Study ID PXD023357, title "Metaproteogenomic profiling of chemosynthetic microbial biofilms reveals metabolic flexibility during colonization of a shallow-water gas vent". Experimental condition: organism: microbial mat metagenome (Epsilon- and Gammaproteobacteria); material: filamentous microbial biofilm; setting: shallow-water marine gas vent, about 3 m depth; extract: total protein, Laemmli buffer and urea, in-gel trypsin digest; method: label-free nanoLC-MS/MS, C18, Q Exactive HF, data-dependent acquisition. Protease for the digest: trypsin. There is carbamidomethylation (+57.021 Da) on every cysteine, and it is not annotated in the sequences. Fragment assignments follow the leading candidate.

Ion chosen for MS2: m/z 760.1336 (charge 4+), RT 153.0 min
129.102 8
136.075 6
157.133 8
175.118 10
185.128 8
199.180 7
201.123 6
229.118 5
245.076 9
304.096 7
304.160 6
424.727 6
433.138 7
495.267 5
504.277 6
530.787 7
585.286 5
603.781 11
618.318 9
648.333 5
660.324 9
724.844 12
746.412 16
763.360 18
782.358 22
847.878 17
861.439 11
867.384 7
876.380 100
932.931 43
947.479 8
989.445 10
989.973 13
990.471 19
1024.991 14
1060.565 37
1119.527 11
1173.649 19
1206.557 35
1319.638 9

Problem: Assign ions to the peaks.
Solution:
175.118 y1 +R
304.160 y2 +E
504.277 y4 +TV
618.318 y5 +N
746.412 y6 +K
861.439 y7 +D
1119.527 y9 +EE
1206.557 y10 +S
603.781 y10(2+)
1319.638 y11 +L
660.324 y11(2+)
724.844 y12(2+) +E
782.358 y13(2+) +D
847.878 y14(2+) +M
876.380 y15(2+) +G
932.931 y16(2+) +L
1024.991 y18(2+) +AI
648.333 b5
763.360 b6 +D
495.267 b8(2+) +II
1060.565 b9 +A
530.787 b9(2+)
1173.649 b10 +I
867.384 y15-H2O(2+)
157.133 int IA-CO
185.128 int IA
201.123 int LS
229.118 int DL
245.076 int DE
304.096 int GMD
433.138 int GMDE
136.075 imm(Y)

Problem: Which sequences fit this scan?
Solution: {"YKDLQDIIAILGMDELSEEDKNTVER": 0.99}

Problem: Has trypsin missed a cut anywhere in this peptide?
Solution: 2; cleavage was missed after K2 and K21.

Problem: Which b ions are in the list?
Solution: b5, b6, b8, b9 and b10.